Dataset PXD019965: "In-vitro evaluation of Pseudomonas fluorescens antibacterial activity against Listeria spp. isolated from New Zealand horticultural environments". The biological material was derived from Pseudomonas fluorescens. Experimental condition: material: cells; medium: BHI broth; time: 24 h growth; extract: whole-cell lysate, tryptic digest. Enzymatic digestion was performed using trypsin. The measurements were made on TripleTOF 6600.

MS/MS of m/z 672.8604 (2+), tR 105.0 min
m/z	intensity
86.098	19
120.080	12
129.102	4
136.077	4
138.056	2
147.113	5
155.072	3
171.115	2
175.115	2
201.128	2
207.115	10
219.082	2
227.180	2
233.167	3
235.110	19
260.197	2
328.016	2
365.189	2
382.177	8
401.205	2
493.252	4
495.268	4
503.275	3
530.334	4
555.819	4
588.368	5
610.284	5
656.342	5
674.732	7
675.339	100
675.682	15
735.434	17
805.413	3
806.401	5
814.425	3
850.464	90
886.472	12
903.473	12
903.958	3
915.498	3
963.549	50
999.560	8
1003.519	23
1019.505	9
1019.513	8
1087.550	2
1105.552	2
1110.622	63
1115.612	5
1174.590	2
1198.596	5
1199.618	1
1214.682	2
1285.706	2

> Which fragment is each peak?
[(147.113, "y1"), (260.197, "y2"), (588.368, "y5"), (735.434, "y6"), (850.464, "y7"), (963.549, "y8"), (1110.622, "y9"), (555.819, "y9^2+"), (235.110, "b2"), (382.177, "b3"), (495.268, "b4"), (610.284, "b5"), (1198.596, "b10"), (129.102, "y1-H2O"), (207.115, "a2"), (86.098, "imm L/I"), (120.080, "imm F"), (136.077, "imm Y")]

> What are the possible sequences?
AYFLDFSQLLK
Confidence: confident, 99%

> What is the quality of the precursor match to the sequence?
The calculated m/z equals 672.8635; accordingly, the error equals -4.7 ppm.

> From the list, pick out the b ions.
b2, b3, b4, b5 and b10.

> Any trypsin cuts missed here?
There are none.